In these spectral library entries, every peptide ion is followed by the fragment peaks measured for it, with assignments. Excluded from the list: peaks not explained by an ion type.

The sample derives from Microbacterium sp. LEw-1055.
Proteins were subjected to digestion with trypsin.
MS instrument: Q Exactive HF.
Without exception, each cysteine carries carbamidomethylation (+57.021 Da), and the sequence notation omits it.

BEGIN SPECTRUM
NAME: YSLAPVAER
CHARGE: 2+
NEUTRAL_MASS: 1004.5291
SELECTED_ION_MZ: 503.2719
MZ=842.4744|INT=65 = y8
MZ=755.4443|INT=48 = y7
MZ=642.3571|INT=160 = y6
MZ=571.3200|INT=610 = y5
MZ=358.1743|INT=60 = y3-NH3
MZ=346.1755|INT=193 = b3-H2O
MZ=251.1036|INT=173 = b2
MZ=233.0929|INT=162 = b2-H2O
MZ=223.1079|INT=235 = a2
MZ=201.1231|INT=135 = int(SL)
MZ=197.1285|INT=64 = int(PV)
MZ=175.1188|INT=410 = y1
MZ=173.1293|INT=189 = int(SL-CO)
MZ=169.1343|INT=79 = int(PV-CO)
MZ=136.0757|INT=1000 = imm Y
MZ=86.0970|INT=940 = imm L/I
MZ=72.0815|INT=188 = imm V
MZ=70.0657|INT=407 = imm P
END SPECTRUM
Probability: 0.99

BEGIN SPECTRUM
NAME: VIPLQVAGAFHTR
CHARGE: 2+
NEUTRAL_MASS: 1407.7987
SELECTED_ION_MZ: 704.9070
MZ=1196.6393|INT=271 = y11
MZ=1099.6033|INT=116 = y10
MZ=986.5087|INT=369 = y9
MZ=968.5113|INT=102 = y9-H2O
MZ=858.4532|INT=532 = y8
MZ=759.3908|INT=654 = y7
MZ=688.3553|INT=354 = y6
MZ=560.2974|INT=93 = y4
MZ=339.2028|INT=697 = int(PLQ)
MZ=276.1659|INT=172 = y2
MZ=211.1433|INT=456 = int(IP)
MZ=185.1648|INT=423 = a2
MZ=183.1496|INT=1000 = int(IP-CO)
MZ=175.1190|INT=298 = y1
MZ=120.0814|INT=124 = imm F
MZ=101.0714|INT=362 = imm Q
END SPECTRUM
Probability: 0.99